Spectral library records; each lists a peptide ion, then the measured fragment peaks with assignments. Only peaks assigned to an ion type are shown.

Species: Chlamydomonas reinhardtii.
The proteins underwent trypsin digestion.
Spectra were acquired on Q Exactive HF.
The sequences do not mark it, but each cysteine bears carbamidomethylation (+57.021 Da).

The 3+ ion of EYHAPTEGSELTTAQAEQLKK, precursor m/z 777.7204
102.055 1 a1
110.071 2 immonium H
129.102 3 y1-H2O
147.113 2 y1
200.104 1 int. AQ
209.103 2 int. HA
217.082 2 int. SE
265.121 1 a2
275.207 3 y2
329.146 4 int. QAE
412.162 6 b3-H2O
430.174 23 b3
483.200 7 b4-H2O
501.211 17 b4
508.784 4 y9++
542.220 7 b10-H2O++
601.249 5 int. PTEGSE
658.300 5 b12++
716.428 30 y6
810.344 10 b7-H2O
844.487 24 y7
915.528 25 y8
954.393 12 b9-H2O
1016.574 72 y9
1083.434 38 b10-H2O
1101.444 66 b10
1117.622 100 y10
Assignment confidence: firm, 99%

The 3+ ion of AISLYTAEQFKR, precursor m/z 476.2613
120.081 4 immonium F
136.076 8 immonium Y
157.133 12 a2
175.119 6 y1
185.128 3 b2
201.123 5 int. IS
247.109 2 int. YT-H2O
254.150 2 b3-H2O
265.119 2 int. YT
272.162 2 b3
450.282 5 y3
578.341 13 y4
707.380 23 y5
778.419 60 y6
879.467 100 y7
1042.530 73 y8
Assignment confidence: firm, 99%

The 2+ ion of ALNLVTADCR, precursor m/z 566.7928
158.092 3 y1-NH3
175.119 19 y1
200.139 7 int. LN-CO
201.124 5 int. VT
228.135 10 int. LN
299.173 19 b3
335.150 51 y2
521.216 12 y4
622.258 71 y5
721.332 100 y6
834.407 37 y7
Assignment confidence: firm, 99%

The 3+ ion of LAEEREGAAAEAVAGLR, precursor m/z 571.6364
102.055 2 immonium E
157.133 5 a2
171.112 3 int. AV
173.092 2 int. AE-CO
175.118 10 y1
201.087 6 int. AE
214.118 4 int. AAA
228.133 2 int. VAG
328.197 3 y3-NH3
345.224 11 y3
416.261 49 y4
455.229 5 b9-H2O++
515.331 36 y5
586.369 55 y6
715.412 40 y7
756.379 16 y15-NH3++
856.423 44 b8
927.448 67 b9
998.488 57 b10
1127.520 55 b11
1399.722 38 y14
1528.765 85 y15
1599.805 100 y16
Assignment confidence: firm, 99%